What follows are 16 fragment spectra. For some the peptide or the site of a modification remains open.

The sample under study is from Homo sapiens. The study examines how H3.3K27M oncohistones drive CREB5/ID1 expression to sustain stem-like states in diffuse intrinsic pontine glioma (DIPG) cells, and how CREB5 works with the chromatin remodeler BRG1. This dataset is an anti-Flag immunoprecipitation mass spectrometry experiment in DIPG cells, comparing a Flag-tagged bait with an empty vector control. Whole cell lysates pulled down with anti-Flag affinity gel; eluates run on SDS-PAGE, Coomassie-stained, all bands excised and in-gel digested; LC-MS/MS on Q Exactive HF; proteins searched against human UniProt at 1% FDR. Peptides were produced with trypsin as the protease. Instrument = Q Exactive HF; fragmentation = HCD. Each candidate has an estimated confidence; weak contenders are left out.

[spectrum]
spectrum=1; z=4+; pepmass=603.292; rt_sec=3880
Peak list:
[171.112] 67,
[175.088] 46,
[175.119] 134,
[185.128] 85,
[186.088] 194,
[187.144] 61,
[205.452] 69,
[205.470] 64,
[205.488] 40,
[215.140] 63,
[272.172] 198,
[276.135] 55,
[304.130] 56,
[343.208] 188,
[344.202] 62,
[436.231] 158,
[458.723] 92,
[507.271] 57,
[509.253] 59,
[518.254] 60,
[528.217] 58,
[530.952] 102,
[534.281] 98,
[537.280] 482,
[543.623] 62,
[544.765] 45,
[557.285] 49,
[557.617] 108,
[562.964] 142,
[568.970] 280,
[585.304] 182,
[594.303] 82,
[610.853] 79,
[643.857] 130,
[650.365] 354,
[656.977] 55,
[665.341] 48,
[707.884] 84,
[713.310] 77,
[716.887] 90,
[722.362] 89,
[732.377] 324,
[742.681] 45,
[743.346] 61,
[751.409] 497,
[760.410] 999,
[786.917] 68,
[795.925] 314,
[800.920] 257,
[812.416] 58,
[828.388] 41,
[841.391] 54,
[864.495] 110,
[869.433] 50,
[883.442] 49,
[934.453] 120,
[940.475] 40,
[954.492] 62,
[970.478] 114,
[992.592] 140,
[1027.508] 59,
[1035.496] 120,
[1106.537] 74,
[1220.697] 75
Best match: no confident match
Precursor neutral mass: 2409.139 Da

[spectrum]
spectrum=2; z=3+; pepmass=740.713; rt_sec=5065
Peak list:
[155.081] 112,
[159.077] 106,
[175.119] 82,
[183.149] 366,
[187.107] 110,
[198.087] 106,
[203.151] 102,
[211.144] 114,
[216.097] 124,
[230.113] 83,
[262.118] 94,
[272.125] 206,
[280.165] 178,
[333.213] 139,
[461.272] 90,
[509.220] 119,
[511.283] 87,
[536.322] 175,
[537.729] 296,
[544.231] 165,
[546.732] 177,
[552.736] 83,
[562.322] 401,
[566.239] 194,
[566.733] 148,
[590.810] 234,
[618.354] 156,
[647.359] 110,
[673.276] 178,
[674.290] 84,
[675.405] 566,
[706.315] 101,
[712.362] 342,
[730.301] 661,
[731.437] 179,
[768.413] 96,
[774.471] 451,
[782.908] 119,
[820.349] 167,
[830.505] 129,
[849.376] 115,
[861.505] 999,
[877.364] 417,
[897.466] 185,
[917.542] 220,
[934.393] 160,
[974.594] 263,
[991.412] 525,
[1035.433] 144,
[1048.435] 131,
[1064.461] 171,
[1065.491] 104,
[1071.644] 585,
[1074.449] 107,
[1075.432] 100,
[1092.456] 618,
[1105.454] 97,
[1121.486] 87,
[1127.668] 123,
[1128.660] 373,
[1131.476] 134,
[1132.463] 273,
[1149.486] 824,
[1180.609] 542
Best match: REEEE(+57.02)FNTGPLSVLTQSVK
Confidence: 55%
Precursor neutral mass: 2219.117 Da
What each peak is:
- y8, 861.505
- b9, 1149.486
- b5, 730.301
- b8, 1092.456
- y10, 1071.644
- y6, 675.405
- b7, 991.412
- y7, 774.471
- b6, 877.364
- y5, 562.322
- y11, 1128.660
- int. PL-CO, 183.149
- b8-H2O^2+, 537.729
- b9-NH3, 1132.463
- y9, 974.594
- b9-H2O^2+, 566.239
- b8^2+, 546.732
- y10^2+, 536.322
- a8, 1064.461
- b4, 544.231
- b9-NH3^2+, 566.733
- y3, 333.213
- b9-H2O, 1131.476
- int. NT, 216.097
- a6, 849.376
- int. PL, 211.144
- int. GP, 155.081
- int. SV, 187.107
- b8-H2O, 1074.449
- int. TG, 159.077
- int. NT-H2O, 198.087
- b8-NH3, 1075.432
- int. FN, 262.118
- y4, 461.272
- a9, 1121.486
- int. TQ, 230.113

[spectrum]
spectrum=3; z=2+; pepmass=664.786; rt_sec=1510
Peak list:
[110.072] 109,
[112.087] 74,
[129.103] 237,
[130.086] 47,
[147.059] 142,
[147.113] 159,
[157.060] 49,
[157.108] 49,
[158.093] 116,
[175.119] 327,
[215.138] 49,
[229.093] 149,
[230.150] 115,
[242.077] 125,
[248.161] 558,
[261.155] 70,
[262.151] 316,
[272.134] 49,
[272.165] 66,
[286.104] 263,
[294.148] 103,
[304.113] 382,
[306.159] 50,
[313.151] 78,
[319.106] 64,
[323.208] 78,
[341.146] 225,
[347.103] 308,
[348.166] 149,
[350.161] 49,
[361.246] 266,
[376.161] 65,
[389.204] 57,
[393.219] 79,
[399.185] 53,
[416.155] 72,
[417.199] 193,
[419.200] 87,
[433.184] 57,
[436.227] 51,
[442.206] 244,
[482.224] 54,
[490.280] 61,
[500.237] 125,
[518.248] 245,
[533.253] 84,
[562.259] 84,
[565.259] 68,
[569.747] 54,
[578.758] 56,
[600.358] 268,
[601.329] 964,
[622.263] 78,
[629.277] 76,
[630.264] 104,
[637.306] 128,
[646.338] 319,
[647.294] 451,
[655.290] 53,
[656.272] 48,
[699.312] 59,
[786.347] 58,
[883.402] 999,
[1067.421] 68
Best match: unassigned
Precursor neutral mass: 1327.557 Da

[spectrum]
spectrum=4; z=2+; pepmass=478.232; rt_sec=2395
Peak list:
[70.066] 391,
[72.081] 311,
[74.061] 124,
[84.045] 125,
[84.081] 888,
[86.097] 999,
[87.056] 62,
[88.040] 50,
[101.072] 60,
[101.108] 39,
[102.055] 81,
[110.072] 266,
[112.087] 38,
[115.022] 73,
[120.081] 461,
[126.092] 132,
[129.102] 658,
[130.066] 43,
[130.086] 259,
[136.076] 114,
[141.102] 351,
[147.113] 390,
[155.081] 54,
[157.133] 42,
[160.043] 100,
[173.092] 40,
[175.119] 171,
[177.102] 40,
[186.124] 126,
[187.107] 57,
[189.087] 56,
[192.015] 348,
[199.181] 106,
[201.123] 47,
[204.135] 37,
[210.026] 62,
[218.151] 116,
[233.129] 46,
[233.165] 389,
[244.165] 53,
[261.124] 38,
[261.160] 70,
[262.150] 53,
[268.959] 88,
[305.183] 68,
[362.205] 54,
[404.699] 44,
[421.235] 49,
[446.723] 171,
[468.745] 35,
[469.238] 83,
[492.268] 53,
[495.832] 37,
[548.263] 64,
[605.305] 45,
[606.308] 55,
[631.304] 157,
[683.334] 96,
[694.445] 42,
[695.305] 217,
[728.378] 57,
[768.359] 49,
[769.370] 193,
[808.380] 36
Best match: FIM(+15.99)E(+57.02)SGAK
Confidence: 75%
Precursor neutral mass: 954.449 Da
What each peak is:
- Imm-L/I, 86.097
- Imm-K-NH3, 84.081
- y1-H2O, 129.102
- Imm-F, 120.081
- y1, 147.113
- a2, 233.165
- y1-NH3, 130.086
- y6, 695.305
- y6-CH4SO, 631.304
- y2, 218.151
- b2, 261.160
- y5, 548.263
- y4, 362.205
- y2-NH3, 201.123
- y7^2+, 404.699
- y4-NH3^2+, 173.092
- Imm-K, 101.108
- y7, 808.380

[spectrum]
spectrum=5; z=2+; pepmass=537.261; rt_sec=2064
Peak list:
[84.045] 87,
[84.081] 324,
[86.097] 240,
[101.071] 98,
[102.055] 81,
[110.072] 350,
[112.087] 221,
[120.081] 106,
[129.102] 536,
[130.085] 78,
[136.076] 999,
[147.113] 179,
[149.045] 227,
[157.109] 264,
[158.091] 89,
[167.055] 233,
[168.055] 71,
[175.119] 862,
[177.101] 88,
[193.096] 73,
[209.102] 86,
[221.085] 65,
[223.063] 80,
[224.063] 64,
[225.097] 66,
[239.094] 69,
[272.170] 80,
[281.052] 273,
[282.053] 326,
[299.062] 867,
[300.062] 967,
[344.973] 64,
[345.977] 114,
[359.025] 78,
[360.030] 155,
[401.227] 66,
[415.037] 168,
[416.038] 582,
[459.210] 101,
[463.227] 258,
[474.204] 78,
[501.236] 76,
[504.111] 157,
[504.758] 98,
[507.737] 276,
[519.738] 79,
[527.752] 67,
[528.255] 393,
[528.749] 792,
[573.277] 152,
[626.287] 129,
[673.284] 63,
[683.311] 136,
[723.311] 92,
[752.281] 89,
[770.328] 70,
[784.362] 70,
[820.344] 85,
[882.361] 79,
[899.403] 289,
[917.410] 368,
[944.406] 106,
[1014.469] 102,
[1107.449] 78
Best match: RPFD(+57.02)PNDR
Confidence: 90%
Calculated monoisotopic mass: 1072.5050 Da
Cleavages seen: 6 of 7
Precursor neutral mass: 1072.507 Da
Residues the ladder does not order: P5-N6
What each peak is:
- y1, 175.119
- p-NH3^2+, 528.749
- p-H2O^2+, 528.255
- y7, 917.410
- b7, 899.403
- y1-H2O, 157.109
- Imm-R-NH3, 112.087
- b4, 573.277
- Imm-F, 120.081
- y7^2+, 459.210
- y1-NH3, 158.091
- y6, 820.344
- b7-NH3, 882.361
- y4, 501.236
- b6, 784.362
- b3, 401.227
- y5, 673.284

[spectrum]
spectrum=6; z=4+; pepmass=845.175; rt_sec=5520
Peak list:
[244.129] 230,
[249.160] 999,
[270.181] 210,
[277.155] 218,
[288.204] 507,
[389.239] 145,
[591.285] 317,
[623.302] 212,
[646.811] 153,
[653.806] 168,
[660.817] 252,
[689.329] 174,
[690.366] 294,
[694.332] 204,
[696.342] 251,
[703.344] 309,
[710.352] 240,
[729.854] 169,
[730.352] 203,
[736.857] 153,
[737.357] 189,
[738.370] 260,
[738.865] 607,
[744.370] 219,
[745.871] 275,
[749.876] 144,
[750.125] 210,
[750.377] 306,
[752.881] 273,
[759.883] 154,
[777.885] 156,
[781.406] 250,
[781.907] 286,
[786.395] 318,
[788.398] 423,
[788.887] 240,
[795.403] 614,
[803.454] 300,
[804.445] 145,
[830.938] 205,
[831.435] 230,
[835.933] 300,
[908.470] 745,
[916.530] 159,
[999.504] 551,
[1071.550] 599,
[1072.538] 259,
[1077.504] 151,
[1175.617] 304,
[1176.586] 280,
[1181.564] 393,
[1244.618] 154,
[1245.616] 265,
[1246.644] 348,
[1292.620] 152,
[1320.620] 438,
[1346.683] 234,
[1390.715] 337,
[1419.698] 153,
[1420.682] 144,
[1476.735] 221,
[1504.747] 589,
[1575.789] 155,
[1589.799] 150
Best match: YLPELMAE(+57.02)KDSLDPSFTHAMQLLTAEIEK
Confidence: 10%
Lower-ranked matches: YLPE(+57.02)LMAEKDSLDPSFTHAMQLLTAEIEK (prob. 5%); YLPELMAEK(+57.02)DSLDPSFTHAMQLLTAEIEK (prob. 5%); YLPELMAEKD(+57.02)SLDPSFTHAMQLLTAEIEK (prob. 5%)
The site of the modification is ambiguous.
Precursor neutral mass: 3376.671 Da
What each peak is, taking the likeliest candidate:
- a2, 249.160
- y16^2+, 908.470
- y7, 803.454
- y6, 690.366
- b2, 277.155
- y8, 916.530
- y3, 389.239

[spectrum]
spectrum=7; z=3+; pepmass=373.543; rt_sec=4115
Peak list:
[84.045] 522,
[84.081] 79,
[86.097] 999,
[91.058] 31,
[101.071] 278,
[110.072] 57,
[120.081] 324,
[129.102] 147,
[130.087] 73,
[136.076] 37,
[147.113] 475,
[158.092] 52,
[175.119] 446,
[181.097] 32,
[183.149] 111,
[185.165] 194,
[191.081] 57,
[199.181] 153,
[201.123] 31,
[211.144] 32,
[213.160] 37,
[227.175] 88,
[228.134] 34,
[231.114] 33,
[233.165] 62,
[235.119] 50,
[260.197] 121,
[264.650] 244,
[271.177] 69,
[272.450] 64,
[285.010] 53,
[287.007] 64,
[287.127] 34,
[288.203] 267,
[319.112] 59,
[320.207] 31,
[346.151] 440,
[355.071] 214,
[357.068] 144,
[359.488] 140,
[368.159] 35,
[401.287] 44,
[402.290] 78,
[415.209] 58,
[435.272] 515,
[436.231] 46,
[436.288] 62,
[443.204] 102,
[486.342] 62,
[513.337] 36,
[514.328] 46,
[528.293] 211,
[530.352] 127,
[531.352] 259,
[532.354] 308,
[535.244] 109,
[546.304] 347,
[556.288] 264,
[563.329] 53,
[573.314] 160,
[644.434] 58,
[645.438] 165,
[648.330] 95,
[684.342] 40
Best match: (-18.01)-EPHPLQFLR
Confidence: 65%
Precursor neutral mass: 1117.607 Da
What each peak is:
- Imm-L/I, 86.097
- a1, 84.045
- y3, 435.272
- y1, 175.119
- b3, 346.151
- y4-NH3, 546.304
- Imm-F, 120.081
- Imm-Q, 101.071
- y2, 288.203
- b5, 556.288
- a5, 528.293
- int. PHPLQ, 573.314
- int. PL-CO, 183.149
- b4, 443.204
- y2-NH3, 271.177
- a4, 415.209
- b2-H2O, 191.081
- Imm-H, 110.072
- y4, 563.329
- y1-NH3, 158.092
- int. PH, 235.119
- b6, 684.342
- int. PL, 211.144
- a2, 181.097

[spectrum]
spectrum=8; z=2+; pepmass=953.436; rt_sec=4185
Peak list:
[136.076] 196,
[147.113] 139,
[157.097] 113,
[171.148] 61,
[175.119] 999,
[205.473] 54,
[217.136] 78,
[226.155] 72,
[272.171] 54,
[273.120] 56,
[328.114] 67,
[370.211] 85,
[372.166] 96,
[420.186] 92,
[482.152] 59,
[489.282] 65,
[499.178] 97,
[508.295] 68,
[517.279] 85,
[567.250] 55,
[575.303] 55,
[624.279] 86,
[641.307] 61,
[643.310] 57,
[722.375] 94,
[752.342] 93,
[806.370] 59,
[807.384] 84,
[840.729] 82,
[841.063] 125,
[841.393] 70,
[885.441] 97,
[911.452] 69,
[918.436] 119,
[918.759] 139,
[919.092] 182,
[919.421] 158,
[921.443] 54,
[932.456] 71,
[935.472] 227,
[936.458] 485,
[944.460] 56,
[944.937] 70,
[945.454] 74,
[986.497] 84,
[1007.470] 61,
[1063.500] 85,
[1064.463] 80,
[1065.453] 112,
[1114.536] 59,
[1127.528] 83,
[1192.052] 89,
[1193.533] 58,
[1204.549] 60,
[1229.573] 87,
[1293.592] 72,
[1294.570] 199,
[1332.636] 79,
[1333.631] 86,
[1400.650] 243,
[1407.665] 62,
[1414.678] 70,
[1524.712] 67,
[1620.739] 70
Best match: GVEGYGNDQTYFEE(+57.02)IK
Confidence: 35%
Lower-ranked matches: GVEGYGNDQTYFE(+57.02)EIK (prob. 35%)
The site of the modification is ambiguous.
Precursor neutral mass: 1904.857 Da
What each peak is, taking the likeliest candidate:
- y11, 1400.650
- Imm-Y, 136.076
- y1, 147.113
- b2, 157.097
- y6, 885.441
- y5, 722.375
- y9, 1229.573
- y7, 986.497
- y13, 1620.739
- y8, 1114.536
- y4, 575.303

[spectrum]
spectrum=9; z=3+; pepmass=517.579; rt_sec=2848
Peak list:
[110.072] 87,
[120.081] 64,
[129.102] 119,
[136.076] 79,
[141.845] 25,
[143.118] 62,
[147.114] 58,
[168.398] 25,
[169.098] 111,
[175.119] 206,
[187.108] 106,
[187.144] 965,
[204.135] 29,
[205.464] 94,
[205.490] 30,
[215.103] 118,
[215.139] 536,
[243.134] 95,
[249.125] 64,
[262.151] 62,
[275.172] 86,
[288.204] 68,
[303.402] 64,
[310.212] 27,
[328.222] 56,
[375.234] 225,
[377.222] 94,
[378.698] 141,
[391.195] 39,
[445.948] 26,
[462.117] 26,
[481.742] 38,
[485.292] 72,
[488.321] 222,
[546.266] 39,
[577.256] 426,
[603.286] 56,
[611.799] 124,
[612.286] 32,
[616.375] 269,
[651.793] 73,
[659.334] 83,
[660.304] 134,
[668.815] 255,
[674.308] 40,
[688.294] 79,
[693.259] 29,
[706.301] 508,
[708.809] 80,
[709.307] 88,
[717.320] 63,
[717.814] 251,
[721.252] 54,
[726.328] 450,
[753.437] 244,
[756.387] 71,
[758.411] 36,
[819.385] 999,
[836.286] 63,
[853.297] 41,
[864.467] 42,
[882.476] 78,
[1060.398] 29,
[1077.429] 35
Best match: VDND(-18.01)ENEHQLSLR
Confidence: 60%
Lower-ranked matches: VDNDE(-18.01)NEHQLSLR (prob. 25%); VDNDENE(-18.01)HQLSLR (prob. 5%)
The site of the modification is ambiguous.
Precursor neutral mass: 1549.715 Da
What each peak is, taking the likeliest candidate:
- y12^2+, 726.328
- y5, 616.375
- y11^2+, 668.815
- y12-NH3^2+, 717.814
- y6, 753.437
- y3, 375.234
- y4, 488.321
- y1, 175.119
- y11-NH3^2+, 660.304
- y10^2+, 611.799
- b2, 215.103
- a2, 187.108
- y6^2+, 377.222
- Imm-H, 110.072
- y7, 882.476
- y2, 288.204
- y12-H2O^2+, 717.320
- y10-NH3^2+, 603.286
- y7-H2O, 864.467

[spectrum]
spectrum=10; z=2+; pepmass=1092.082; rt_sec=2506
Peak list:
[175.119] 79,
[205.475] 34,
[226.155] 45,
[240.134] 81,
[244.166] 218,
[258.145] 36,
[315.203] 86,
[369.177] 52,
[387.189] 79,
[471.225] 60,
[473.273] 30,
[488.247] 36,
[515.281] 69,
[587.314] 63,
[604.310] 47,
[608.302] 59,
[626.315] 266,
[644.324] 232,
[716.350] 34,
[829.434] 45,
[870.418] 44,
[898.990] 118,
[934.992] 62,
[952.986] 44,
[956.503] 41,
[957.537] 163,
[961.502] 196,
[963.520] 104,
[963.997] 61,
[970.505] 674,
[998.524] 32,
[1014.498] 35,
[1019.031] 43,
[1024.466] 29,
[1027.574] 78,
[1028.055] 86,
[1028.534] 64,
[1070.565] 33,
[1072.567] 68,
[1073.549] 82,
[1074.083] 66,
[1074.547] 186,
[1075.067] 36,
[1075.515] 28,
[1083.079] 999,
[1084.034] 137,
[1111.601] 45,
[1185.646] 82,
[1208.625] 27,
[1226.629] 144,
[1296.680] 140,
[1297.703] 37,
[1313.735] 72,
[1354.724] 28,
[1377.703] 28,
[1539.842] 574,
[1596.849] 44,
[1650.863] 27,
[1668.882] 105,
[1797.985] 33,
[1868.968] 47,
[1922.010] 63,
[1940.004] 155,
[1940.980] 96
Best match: EKQFSQARPLTRY(+79.97)LPIR
Confidence: 65%
Lower-ranked matches: EKQFSQARPLT(+79.97)RYLPIR (prob. 10%)
The site of the modification is ambiguous.
Precursor neutral mass: 2182.149 Da
What each peak is, taking the likeliest candidate:
- p-H2O^2+, 1083.079
- y15^2+, 963.520
- b10, 1185.646
- b2-H2O, 240.134
- y1, 175.119
- y16^2+, 1027.574
- b9, 1072.567
- b3-NH3, 369.177
- y8, 1111.601
- y16-NH3^2+, 1019.031
- b8^2+, 488.247
- b2, 258.145
- y14, 1797.985
- y7, 998.524
- y13, 1650.863

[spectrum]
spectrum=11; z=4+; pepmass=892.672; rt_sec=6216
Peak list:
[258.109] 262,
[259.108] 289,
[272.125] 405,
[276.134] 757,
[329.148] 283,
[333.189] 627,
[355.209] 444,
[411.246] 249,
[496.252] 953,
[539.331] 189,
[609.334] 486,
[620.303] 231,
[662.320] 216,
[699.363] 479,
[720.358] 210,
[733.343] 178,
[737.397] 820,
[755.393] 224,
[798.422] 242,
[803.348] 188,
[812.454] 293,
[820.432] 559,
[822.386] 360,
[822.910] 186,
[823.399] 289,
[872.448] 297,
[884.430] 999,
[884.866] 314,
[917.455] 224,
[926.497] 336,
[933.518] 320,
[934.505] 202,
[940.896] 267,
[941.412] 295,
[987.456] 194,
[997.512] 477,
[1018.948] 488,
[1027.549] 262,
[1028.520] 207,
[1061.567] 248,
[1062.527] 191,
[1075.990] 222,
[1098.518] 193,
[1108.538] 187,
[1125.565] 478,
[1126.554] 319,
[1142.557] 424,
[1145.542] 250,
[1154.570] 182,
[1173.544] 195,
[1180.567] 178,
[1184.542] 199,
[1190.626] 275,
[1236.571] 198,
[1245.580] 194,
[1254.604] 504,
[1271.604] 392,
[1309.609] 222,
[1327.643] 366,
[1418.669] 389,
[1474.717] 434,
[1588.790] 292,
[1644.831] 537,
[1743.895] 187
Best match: FQSSAVM(+15.99)ALQEASEAYLVGLFEDTNLC(+57.02)AIHAK with a potassium ion in place of a proton (+37.956 Da); the site is not settled
Confidence: 40%
Precursor neutral mass: 3566.659 Da
What each peak is:
- b2, 276.134
- y6, 699.363
- y3, 355.209
- y10, 1142.557
- y11, 1271.604
- y12, 1418.669
- y8, 926.497
- y7, 812.454
- y14, 1588.790
- b2-NH3, 259.108
- int. QEA, 329.148
- y9, 1027.549
- b6, 620.303
- y22-NH3^2+, 1236.571
- y5, 539.331
- y21^2+, 1180.567

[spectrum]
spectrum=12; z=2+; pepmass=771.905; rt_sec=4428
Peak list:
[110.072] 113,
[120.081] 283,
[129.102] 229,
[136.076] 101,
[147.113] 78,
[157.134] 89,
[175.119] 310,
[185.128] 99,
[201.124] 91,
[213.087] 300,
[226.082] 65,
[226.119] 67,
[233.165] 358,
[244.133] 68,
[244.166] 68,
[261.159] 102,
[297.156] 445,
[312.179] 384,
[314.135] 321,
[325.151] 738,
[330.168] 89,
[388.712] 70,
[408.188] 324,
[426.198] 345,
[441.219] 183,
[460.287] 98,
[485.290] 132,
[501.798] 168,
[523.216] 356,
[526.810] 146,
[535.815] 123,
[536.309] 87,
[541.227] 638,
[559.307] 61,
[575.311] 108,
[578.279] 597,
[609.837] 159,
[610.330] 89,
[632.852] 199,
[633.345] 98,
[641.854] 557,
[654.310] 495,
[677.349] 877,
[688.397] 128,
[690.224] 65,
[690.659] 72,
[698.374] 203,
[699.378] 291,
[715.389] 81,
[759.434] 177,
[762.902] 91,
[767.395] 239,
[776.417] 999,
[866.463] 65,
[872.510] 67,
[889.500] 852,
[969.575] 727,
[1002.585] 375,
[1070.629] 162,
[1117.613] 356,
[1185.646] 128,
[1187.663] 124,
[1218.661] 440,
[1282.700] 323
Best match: AN(-17.03)GVTDLLVVHEHR
Confidence: 70%
Precursor neutral mass: 1541.795 Da
What each peak is:
- y6, 776.417
- y5, 677.349
- y7, 889.500
- b4, 325.151
- b6, 541.227
- y4, 578.279
- b7, 654.310
- a4, 297.156
- y10, 1218.661
- y2, 312.179
- y8, 1002.585
- b6-H2O, 523.216
- y9, 1117.613
- b5, 426.198
- b5-H2O, 408.188
- y1, 175.119
- b8, 767.395
- y3, 441.219
- y8^2+, 501.798
- y10^2+, 609.837
- Imm-H, 110.072
- int. VT, 201.124
- p-H2O^2+, 762.902
- int. TDL, 330.168
- b3, 226.082
- b9, 866.463
- y9^2+, 559.307

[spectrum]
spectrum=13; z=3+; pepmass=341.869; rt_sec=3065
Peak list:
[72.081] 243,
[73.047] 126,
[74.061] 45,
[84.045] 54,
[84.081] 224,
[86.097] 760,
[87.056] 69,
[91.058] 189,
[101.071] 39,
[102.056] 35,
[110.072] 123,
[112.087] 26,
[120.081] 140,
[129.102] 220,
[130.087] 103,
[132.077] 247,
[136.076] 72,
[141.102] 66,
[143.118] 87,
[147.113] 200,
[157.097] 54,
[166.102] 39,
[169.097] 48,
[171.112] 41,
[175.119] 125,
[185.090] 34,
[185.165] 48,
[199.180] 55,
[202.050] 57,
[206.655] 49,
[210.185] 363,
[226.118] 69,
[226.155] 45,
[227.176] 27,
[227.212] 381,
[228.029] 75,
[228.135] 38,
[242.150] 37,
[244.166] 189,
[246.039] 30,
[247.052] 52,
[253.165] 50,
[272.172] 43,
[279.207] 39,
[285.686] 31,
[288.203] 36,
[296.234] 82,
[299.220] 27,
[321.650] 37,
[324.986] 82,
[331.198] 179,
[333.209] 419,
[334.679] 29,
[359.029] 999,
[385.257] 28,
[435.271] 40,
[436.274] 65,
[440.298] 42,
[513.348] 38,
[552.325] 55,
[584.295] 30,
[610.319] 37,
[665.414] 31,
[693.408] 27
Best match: IRGIN(-17.03)GVSPK
Confidence: 40%
Precursor neutral mass: 1022.585 Da
What each peak is:
- Imm-L/I, 86.097
- Imm-V, 72.081
- Imm-K-NH3, 84.081
- y1-H2O, 129.102
- y1, 147.113
- y2, 244.166
- y3, 331.198
- y1-NH3, 130.087
- y3-H2O^2+, 157.097
- b2-NH3, 253.165
- y2-H2O, 226.155
- y1^2+, 74.061
- b4, 440.298
- y3^2+, 166.102
- a7, 665.414
- b7, 693.408
- a3, 299.220
- Imm-R-NH3, 112.087

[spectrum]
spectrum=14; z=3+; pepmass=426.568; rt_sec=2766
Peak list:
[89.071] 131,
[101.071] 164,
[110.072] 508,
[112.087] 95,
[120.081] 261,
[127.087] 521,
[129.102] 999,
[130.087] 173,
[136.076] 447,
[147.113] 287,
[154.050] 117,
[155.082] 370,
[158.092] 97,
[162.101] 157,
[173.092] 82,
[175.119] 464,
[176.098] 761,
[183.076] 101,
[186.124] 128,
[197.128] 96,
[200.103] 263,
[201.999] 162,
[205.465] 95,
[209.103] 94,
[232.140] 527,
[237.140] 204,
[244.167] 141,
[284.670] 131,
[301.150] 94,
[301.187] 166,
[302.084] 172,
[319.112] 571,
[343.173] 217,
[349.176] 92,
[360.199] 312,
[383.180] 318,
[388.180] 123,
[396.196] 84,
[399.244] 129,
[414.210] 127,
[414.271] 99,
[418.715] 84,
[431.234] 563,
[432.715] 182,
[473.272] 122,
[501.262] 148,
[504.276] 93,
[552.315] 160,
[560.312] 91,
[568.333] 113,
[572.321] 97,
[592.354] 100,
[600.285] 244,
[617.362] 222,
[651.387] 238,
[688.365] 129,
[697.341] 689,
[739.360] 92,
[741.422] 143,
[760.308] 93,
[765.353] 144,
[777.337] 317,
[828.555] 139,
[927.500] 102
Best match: RH(+57.02)WGGNVLGPK
Confidence: 60%
Lower-ranked matches: (+57.02)-RHWGGNVLGPK (prob. 15%)
The site of the modification is ambiguous.
Precursor neutral mass: 1276.682 Da
What each peak is, taking the likeliest candidate:
- y1-H2O, 129.102
- b2^2+, 176.098
- Imm-H, 110.072
- b6^2+, 383.180
- y1, 147.113
- b7^2+, 432.715
- y1-NH3, 130.087
- y3, 301.187
- b6, 765.353
- y8, 741.422
- y2, 244.167
- y9, 927.500
- y4, 414.271
- Imm-R-NH3, 112.087

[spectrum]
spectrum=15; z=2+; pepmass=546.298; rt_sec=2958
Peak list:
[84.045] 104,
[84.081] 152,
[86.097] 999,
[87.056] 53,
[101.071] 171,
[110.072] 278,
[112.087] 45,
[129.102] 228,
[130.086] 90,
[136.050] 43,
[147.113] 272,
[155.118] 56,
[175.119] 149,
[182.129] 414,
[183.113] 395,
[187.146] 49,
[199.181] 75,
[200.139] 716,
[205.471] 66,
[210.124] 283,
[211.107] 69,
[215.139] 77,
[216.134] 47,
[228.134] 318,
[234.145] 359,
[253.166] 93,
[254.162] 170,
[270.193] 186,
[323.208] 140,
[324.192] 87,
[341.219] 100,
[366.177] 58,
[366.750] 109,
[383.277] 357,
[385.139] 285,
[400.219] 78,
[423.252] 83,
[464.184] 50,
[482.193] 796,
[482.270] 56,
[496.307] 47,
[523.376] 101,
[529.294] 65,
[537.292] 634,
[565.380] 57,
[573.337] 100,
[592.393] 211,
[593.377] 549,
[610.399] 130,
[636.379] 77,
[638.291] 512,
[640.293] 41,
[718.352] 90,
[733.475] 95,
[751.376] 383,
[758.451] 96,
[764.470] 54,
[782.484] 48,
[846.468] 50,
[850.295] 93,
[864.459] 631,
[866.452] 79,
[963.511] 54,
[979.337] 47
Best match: QVLIRPC(+47.98)SK
Confidence: 90%
Calculated monoisotopic mass: 1090.5805 Da
Cleavages seen: 8 of 8
Precursor neutral mass: 1090.581 Da
Residues the ladder does not order: none
What each peak is:
- Imm-L/I, 86.097
- y4, 482.193
- a2, 200.139
- p-H2O^2+, 537.292
- y7, 864.459
- b5-NH3, 593.377
- y5, 638.291
- y6, 751.376
- y2, 234.145
- int. LIR, 383.277
- b2, 228.134
- y3, 385.139
- b2-H2O, 210.124
- y1, 147.113
- y1-H2O, 129.102
- b5-H2O, 592.393
- int. IR, 270.193
- a1, 101.071
- int. RP, 254.162
- Imm-K-NH3, 84.081
- b3-H2O, 323.208
- b5, 610.399
- Imm-Q-NH3, 84.045
- b3, 341.219
- y1-NH3, 130.086
- b3-NH3, 324.192
- b2-NH3, 211.107
- y8^2+, 482.270
- y4-H2O, 464.184
- y2-H2O, 216.134
- Imm-R-NH3, 112.087

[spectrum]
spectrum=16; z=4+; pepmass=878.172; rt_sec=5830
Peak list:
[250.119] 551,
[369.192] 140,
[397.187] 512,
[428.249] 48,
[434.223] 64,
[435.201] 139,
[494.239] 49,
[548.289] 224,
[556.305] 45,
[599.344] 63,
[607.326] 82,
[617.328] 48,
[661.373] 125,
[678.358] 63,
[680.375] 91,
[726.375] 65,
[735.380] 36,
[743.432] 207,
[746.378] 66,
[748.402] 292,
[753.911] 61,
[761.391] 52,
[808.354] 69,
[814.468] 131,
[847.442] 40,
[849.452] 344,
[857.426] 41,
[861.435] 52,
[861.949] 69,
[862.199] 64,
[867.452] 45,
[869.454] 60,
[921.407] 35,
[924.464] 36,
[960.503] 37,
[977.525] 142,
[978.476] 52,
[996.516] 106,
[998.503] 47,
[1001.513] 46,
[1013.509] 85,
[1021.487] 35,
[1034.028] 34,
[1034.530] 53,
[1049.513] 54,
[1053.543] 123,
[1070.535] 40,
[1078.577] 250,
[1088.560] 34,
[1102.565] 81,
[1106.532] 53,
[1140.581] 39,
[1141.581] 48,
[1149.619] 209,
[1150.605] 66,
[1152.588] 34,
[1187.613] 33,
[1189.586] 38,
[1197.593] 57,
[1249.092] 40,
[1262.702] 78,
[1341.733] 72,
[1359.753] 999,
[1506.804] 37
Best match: KLADQC(+47.98)TGLQGFLVFHSFGGGTGSGFTSLLMER
Confidence: 35%
Precursor neutral mass: 3508.659 Da
What each peak is:
- y7, 849.452
- y6, 748.402
- y4, 548.289
- y3, 435.201
- y5, 661.373
- y9, 1053.543
- y8, 996.516
- b7, 808.354
- y11, 1197.593
- b19^2+, 1049.513
- b10, 1106.532
- b4, 428.249
- y10 13C, 1141.581
- b5, 556.305
- b25-NH3^2+, 1249.092
- y10, 1140.581